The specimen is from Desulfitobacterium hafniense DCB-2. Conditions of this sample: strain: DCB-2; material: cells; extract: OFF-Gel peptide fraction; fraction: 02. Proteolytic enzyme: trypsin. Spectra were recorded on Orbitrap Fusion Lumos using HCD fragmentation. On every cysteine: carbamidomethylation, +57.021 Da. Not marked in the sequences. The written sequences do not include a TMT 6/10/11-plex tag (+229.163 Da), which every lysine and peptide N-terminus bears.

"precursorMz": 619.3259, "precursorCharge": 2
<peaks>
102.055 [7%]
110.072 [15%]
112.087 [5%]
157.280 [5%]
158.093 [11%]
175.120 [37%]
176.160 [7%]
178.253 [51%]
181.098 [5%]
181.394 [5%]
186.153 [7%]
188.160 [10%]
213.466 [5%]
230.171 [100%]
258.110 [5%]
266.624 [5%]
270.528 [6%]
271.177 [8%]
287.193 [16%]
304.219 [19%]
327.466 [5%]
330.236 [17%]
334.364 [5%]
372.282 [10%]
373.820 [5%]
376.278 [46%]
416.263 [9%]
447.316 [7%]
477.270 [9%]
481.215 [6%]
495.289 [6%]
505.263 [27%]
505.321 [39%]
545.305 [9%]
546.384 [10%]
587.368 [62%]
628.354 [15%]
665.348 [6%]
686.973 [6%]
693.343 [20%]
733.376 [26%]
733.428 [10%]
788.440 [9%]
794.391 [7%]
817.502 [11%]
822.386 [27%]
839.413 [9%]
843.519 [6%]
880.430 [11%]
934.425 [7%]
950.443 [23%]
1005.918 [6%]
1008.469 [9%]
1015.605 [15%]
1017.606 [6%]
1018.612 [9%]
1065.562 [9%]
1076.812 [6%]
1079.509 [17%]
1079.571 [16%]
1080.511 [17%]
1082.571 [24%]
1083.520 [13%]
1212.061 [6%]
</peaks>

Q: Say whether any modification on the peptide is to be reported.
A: Yes, the peptide has oxidation to kynurenine on W2.

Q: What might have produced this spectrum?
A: GW[+3.9949]SEEQLR
Certainty: 90%

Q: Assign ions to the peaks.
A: immonium E 102.06 | immonium R-NH3 112.09 | y1-NH3 158.09 | y1 175.12 | intact tag 230.17 | y2-NH3 271.18 | b1 287.19 | y3 416.26 | b2 477.27 | y4 545.31 | a4 665.35 | b4 693.34 | a5 794.39 | b5 822.39 | y7-NH3 934.43 | b6 950.44

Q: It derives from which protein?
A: 1-deoxy-D-xylulose 5-phosphate reductoisomerase (dxr, B8FR31), residues 179 to 186.

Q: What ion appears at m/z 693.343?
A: You are looking at b4 at m/z 693.343, which corresponds to the first 4 residues (GWSE), charge 1+.